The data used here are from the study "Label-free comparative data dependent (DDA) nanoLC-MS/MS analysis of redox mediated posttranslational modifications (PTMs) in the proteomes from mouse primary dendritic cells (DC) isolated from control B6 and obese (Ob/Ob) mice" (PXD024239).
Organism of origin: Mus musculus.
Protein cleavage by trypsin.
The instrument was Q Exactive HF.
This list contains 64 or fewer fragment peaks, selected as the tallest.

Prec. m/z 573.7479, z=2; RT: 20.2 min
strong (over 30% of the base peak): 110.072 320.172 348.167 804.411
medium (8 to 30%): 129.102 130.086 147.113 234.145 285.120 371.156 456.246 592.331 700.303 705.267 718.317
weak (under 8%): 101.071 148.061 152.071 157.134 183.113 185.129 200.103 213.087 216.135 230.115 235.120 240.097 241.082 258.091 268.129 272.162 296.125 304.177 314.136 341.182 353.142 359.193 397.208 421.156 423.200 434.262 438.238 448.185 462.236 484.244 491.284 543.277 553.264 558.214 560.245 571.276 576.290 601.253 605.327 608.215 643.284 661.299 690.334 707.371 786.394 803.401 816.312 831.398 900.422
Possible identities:
1) LAQEPC(cam)YHE 85%
PTMs: carbamidomethylation on C6; Theoretical neutral mass: 1145.4812 Da; Precursor error: +0.1 ppm; Explained intensity: 27%; Cleavages seen: 6 of 8; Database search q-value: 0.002; Precursor neutral mass: 1145.481 Da
Fragment annotation:
101.07	imm. Q
110.07	imm. H
148.06	y1
157.13	a2
185.13	b2
285.12	y2
421.16	internal-PC(cam)Y
448.19	y3
558.21	internal-PC(cam)YH
608.22	y4
705.27	y5